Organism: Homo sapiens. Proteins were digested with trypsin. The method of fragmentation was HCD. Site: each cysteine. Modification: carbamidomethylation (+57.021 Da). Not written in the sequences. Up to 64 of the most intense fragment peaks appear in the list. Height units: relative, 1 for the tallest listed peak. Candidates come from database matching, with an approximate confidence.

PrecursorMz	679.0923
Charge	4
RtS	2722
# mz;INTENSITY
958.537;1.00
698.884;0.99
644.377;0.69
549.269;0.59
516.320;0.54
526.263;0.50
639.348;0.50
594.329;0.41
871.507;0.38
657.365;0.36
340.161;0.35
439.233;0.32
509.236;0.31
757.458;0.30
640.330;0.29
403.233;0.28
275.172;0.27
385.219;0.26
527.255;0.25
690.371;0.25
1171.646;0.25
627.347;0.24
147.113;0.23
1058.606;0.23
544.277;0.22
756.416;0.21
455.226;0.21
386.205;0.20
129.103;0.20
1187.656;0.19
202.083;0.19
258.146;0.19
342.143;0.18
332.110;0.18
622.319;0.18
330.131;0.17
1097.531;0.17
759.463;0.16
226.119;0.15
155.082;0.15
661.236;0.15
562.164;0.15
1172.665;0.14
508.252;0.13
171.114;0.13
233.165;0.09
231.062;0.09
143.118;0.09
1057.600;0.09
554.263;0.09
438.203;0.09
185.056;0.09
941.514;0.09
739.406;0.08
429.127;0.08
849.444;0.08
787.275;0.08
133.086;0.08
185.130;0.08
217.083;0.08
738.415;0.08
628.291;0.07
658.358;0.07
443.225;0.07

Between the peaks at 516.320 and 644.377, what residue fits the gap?
The gap comes to 128.057. The residue that fits is glutamine (Q), residue mass 128.059.

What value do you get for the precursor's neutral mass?
Using (m/z − 1.00728) × 4, the mass is 2712.340 Da.

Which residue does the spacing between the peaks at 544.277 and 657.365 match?
Between the peaks lies a gap of 113.088, matching leucine or isoleucine (L/I), for which the residue mass is 113.084.

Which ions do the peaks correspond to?
147.113 [y1]; 275.172 [y2]; 403.233 [y3]; 516.320 [y4]; 644.377 [y5]; 757.458 [y6]; 871.507 [y7]; 958.537 [y8]; 1057.600 [y9]; 1171.646 [y10]; 698.884 [y13^2+]; 202.083 [b2]; 544.277 [b6]; 657.365 [b7]; 756.416 [b8]; 129.103 [y1-H2O]; 258.146 [y2-NH3]; 385.219 [y3-H2O]; 386.205 [y3-NH3]; 627.347 [y5-NH3]; 941.514 [y8-NH3]; 690.371 [y13-NH3^2+]; 185.056 [b2-NH3]; 342.143 [b4-H2O]; 455.226 [b5-H2O]; 526.263 [b6-H2O]; 527.255 [b6-NH3]; 639.348 [b7-H2O]; 640.330 [b7-NH3]; 738.415 [b8-H2O]; 739.406 [b8-NH3]; 155.082 [int(PG)]; 185.130 [int(IA)]; 217.083 [int(SE)]; 226.119 [int(PGA)]; 231.062 [int(DD)]; 330.131 [int(VDD)]; 332.110 [int(DSE)]; 340.161 [int(PGAN)]; 439.233 [int(PGANV)]; 443.225 [int(SNIQ)]

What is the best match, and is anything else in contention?
SNGTIALVDDSEDPGANVSNIQLQQK (very high)

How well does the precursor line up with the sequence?
Using the theoretical m/z of 679.0873, one obtains an error of +7.3 ppm.